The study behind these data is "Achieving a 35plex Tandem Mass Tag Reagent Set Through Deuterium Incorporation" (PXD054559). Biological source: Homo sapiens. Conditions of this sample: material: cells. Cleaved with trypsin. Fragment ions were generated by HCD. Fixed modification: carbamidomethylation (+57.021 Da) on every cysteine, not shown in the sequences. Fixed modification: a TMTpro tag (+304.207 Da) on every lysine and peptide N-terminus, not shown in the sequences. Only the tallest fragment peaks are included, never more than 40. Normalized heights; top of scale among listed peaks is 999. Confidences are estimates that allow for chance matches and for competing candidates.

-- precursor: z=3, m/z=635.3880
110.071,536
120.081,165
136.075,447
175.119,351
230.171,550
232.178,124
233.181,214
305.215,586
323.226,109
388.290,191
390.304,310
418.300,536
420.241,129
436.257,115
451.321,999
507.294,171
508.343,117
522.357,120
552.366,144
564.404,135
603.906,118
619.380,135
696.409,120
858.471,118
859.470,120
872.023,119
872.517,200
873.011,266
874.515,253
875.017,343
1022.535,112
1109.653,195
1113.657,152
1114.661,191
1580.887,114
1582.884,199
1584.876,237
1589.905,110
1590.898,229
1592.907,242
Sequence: IYNYYKK
Certainty: 0.90
Modifications: only the fixed ones
Elemental formula: C73[13C]21H145N13[15N]6O21
Calculated monoisotopic mass: 1903.1389 Da
Bonds covered: 3 of 6
From protein: Transaldolase (TALDO1, P37837)
Protein's organism: Homo sapiens
Observed mass: 1903.142 Da
Stretches of unproven order: Y2-Y4, Y5-K6
Ion assignments: 451.321 is y1, 305.215 is whole tag, 418.300 is b1, 136.075 is imm. Y, 390.304 is a1, 859.470 is b4 13C, 858.471 is b4